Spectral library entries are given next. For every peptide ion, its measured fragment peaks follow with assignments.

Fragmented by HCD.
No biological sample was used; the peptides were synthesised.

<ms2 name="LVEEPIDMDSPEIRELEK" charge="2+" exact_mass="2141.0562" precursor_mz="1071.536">
<mass>147.113 183.148 185.165 197.128 211.144 213.160 229.118 258.145 259.092 276.155 326.172 342.203 356.148 389.669 443.249 457.217 459.428 471.245 523.166 548.221 572.236 674.386 681.374 688.742 752.223 763.377 763.857 787.465 827.914 836.416 891.942 892.434 900.934 901.449 925.491 956.971 965.457 1007.479 1013.564 1028.496 1030.991 1063.503 1082.582 1083.563 1100.600 1215.614 1216.643 1237.906 1298.548 1312.103 1346.659 1348.639 1461.688 1463.682 1487.011 1543.775 1574.782 1575.743 1598.569 1671.829 1672.828 1909.720 1930.908 1969.583</mass>
<rel>0.117 0.267 1.000 0.102 0.166 0.888 0.100 0.114 0.404 0.122 0.590 0.534 0.183 0.099 0.116 0.104 0.099 0.284 0.100 0.097 0.229 0.197 0.100 0.097 0.123 0.142 0.101 0.199 0.150 0.964 0.135 0.347 0.152 0.147 0.100 0.154 0.171 0.113 0.542 0.153 0.111 0.122 0.113 0.099 0.949 0.310 0.226 0.098 0.101 0.109 0.400 0.136 0.567 0.114 0.101 0.106 0.154 0.110 0.099 0.687 0.931 0.109 0.123 0.113</rel>
<ion>"y1" "internal PI-CO" "a2" "" "internal PI" "b2" "internal VE" "y2-H2O" "internal EE" "y2" "internal PID" "b3" "internal EEP" "" "a4" "" "" "b4" "" "" "internal PIDMD" "y5" "b6" "" "" "" "" "y6" "y14-NH3(2+)" "y14(2+)" "y15-H2O(2+)" "y15-NH3(2+)" "y15(2+)" "" "" "" "y16(2+)" "" "y8" "" "" "" "y9-H2O" "y9-NH3" "y9" "y10" "" "" "" "" "y11" "" "y12" "" "" "" "y13" "" "" "y14" "y14 13C" "" "" ""</ion>
</ms2>
How sure: almost certain

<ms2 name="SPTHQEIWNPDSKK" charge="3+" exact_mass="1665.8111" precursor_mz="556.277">
<mass>129.102 130.064 147.112 157.097 159.092 175.119 185.092 287.664 301.130 336.169 340.654 344.686 361.221 362.239 383.198 397.195 429.211 437.724 476.241 481.230 484.238 488.911 489.245 490.234 494.263 494.914 519.222 520.917 523.761 525.248 527.264 527.931 533.260 536.935 537.750 538.245 538.746 541.607 544.258 544.607 546.753 547.256 549.596 549.943 550.275 550.605 551.265 561.335 574.319 671.337 680.301 688.364 691.349 733.358 733.862 741.871 769.874 793.383 837.412 857.418 874.442 979.464 1093.497 1094.516</mass>
<rel>0.051 0.046 0.043 0.034 0.148 0.035 0.036 0.170 0.052 0.039 0.089 0.103 0.056 0.036 0.110 0.112 0.057 0.149 0.078 0.038 0.034 0.039 0.051 0.196 0.078 0.107 0.084 0.029 0.051 0.030 0.135 0.027 0.060 0.057 0.063 0.108 0.110 0.035 0.055 0.082 0.328 0.595 0.044 0.098 0.540 1.000 0.139 0.060 0.622 0.067 0.158 0.245 0.097 0.029 0.031 0.119 0.031 0.286 0.029 0.051 0.145 0.082 0.062 0.031</rel>
<ion>"y1-H2O" "" "y1" "a2" "immonium W" "" "b2" "y5(2+)" "internal WN" "y6-NH3(2+)" "b6(2+)" "y6(2+)" "" "y3" "" "b7(2+)" "y7-NH3(2+)" "y7(2+)" "" "b8-H2O(2+)" "" "" "" "b8(2+)" "y8(2+)" "y12(3+)" "" "" "" "" "y13(3+)" "" "" "" "" "b9-H2O(2+)" "b9-NH3(2+)" "" "" "" "" "b9(2+)" "" "" "parent-H2O(3+)" "parent-NH3(3+)" "" "" "y5" "y6-NH3" "b6" "y6" "y11(2+)" "y12-NH3(2+)" "y12-NH3(2+) 13C" "y12(2+)" "" "b7" "" "y7-NH3" "y7" "b8" "b9" ""</ion>
</ms2>
How sure: almost certain

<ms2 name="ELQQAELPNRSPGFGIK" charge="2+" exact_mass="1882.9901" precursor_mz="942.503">
<mass>101.071 129.102 130.086 147.113 197.128 215.139 225.123 240.098 242.150 243.134 257.124 260.196 311.134 317.218 329.145 353.182 370.209 371.192 388.219 440.177 464.287 481.239 499.251 552.278 553.270 570.289 571.280 593.343 618.361 681.319 682.311 699.332 705.391 748.898 757.409 803.921 804.414 812.425 812.927 813.416 814.401 821.440 821.940 861.496 877.985 878.483 898.485 924.987 926.484 933.499 933.997 1054.581 1055.560 1072.590 1168.636 1185.676 1266.644 1297.697 1314.717 1385.754 1496.784 1513.825 1514.814 1624.819</mass>
<rel>0.164 0.103 0.113 0.232 0.104 0.227 0.161 0.116 0.097 0.084 0.208 0.094 0.091 0.232 0.114 0.333 0.115 0.188 0.074 0.111 0.081 0.154 0.099 0.190 0.116 0.179 0.071 0.064 0.252 0.095 0.071 0.164 0.087 0.076 0.112 0.065 0.070 0.152 0.214 0.286 0.065 0.152 0.171 0.064 0.072 0.109 0.065 0.067 0.122 0.248 0.435 0.061 0.180 1.000 0.077 0.341 0.120 0.062 0.262 0.297 0.072 0.141 0.144 0.075</rel>
<ion>"immonium Q" "y1-H2O" "y1-NH3" "y1" "" "a2" "b2-H2O" "" "internal LQ" "b2" "internal QQ" "y2" "internal QAE-H2O" "y3" "internal QAE" "b3-H2O" "internal LQQ" "b3" "" "" "y4" "b4-H2O" "b4" "b5-H2O" "" "b5" "" "y11(2+)" "y6" "b6-H2O" "b6-NH3" "b6" "y7" "y14-NH3(2+)" "y14(2+)" "" "" "" "y15-NH3(2+)" "" "" "y15(2+)" "y15(2+) 13C" "y8" "y16(2+)" "y16(2+) 13C" "" "" "" "parent-H2O(2+)" "parent-NH3(2+)" "y10-H2O" "y10-NH3" "y10" "" "y11" "b11" "y12-NH3" "y12" "y13" "y14-NH3" "y14" "" "b15"</ion>
</ms2>
How sure: almost certain